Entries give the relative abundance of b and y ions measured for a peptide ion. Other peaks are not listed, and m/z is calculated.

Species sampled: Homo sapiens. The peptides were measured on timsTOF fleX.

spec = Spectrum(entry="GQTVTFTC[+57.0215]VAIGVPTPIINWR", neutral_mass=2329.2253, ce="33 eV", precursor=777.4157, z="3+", peaks={922.498: (100, "y16²⁺"), 718.425: (95, "y13²⁺"), 399.735: (86, "y6²⁺"), 996.562: (77, "y8"), 1152.652: (71, "y10"), 1235.609: (60, "b12"), 1065.503: (59, "b10"), 1334.677: (58, "b13"), 1265.736: (44, "y11"), 487.251: (38, "b5"), 899.510: (38, "y7"), 994.466: (38, "b9"), 798.440: (32, "y14²⁺"), 798.462: (27, "y6")})

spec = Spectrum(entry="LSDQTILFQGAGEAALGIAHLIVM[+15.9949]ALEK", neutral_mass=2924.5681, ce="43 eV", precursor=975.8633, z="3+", peaks={316.150: (100, "b3"), 1078.083: (85, "y21²⁺"), 658.341: (79, "b6"), 1241.691: (71, "y24²⁺"), 771.425: (64, "b7"), 1004.548: (54, "y20²⁺"), 1134.625: (47, "y22²⁺"), 545.257: (26, "b5"), 940.519: (17, "y19²⁺"), 918.493: (13, "b8")})

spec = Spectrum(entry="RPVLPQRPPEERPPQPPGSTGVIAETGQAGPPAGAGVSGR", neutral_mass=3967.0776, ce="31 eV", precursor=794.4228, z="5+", peaks={868.464: (100, "y10"), 498.765: (67, "y12²⁺"), 771.411: (62, "y9"), 475.262: (60, "y5"), 925.485: (57, "y11"), 424.267: (49, "b7²⁺"), 319.172: (42, "y3"), 463.246: (40, "y11²⁺"), 641.829: (37, "y15²⁺"), 603.321: (36, "y7"), 996.522: (34, "y12"), 1282.650: (29, "y15"), 1124.581: (26, "y13"), 1181.602: (26, "y14"), 562.794: (20, "y13²⁺"), 434.735: (14, "y10²⁺"), 674.358: (13, "y8")})

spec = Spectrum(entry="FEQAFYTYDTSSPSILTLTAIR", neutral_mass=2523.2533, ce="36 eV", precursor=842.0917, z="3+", peaks={674.420: (100, "y6"), 787.504: (50, "y7"), 542.840: (49, "y10²⁺"), 1025.031: (49, "y18²⁺"), 476.214: (43, "b4"), 405.177: (38, "b3"), 623.282: (36, "b5"), 951.496: (36, "y17²⁺"), 460.288: (34, "y4"), 573.372: (31, "y5"), 887.393: (31, "b7"), 1266.531: (30, "b10"), 1165.484: (27, "b9"), 1171.704: (27, "y11"), 1440.595: (24, "b12"), 900.588: (24, "y8"), 987.620: (15, "y9"), 1084.672: (13, "y10"), 786.346: (6, "b6")})

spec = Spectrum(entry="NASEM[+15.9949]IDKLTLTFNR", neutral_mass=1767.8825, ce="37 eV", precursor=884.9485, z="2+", peaks={537.278: (100, "y4"), 549.197: (96, "b5"), 992.589: (67, "y8"), 1107.616: (61, "y9"), 751.410: (51, "y6"), 777.308: (46, "b7"), 864.494: (15, "y7")})

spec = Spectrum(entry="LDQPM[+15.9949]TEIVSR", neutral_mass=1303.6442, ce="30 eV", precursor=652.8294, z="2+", peaks={948.482: (100, "y8"), 357.177: (33, "b3"), 229.118: (31, "b2"), 474.303: (30, "y4"), 603.346: (30, "y5"), 851.429: (29, "y7"), 704.394: (28, "y6"), 1191.567: (24, "y10"), 601.265: (20, "b5"), 361.219: (19, "y3"), 944.439: (12, "b8"), 1076.541: (5, "y9")})

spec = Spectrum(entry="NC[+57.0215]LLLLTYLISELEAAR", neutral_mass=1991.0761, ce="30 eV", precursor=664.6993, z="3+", peaks={775.394: (100, "y7"), 688.362: (89, "y6"), 559.320: (67, "y5"), 991.528: (58, "b8"), 1001.563: (55, "y9"), 501.249: (49, "b4"), 614.333: (49, "b5"), 446.236: (45, "y4"), 727.417: (44, "b6"), 828.465: (42, "b7"), 888.479: (38, "y8"), 444.743: (37, "y8²⁺"), 1104.612: (30, "b9"), 1164.626: (30, "y10"), 388.165: (27, "b3"), 859.509: (27, "y15²⁺")})

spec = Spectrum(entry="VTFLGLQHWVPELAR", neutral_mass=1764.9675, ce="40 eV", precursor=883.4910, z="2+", peaks={585.336: (100, "y5"), 518.297: (93, "b5"), 759.440: (62, "b7"), 1407.742: (54, "b12"), 684.404: (52, "y6"), 1007.542: (49, "y8"), 1305.706: (49, "y11"), 896.499: (46, "b8"), 631.381: (43, "b6"), 1248.685: (36, "y10"), 1418.790: (33, "y12"), 1181.647: (29, "b10"), 1082.578: (26, "b9"), 870.483: (13, "y7"), 1135.601: (10, "y9"), 1591.863: (10, "b14")})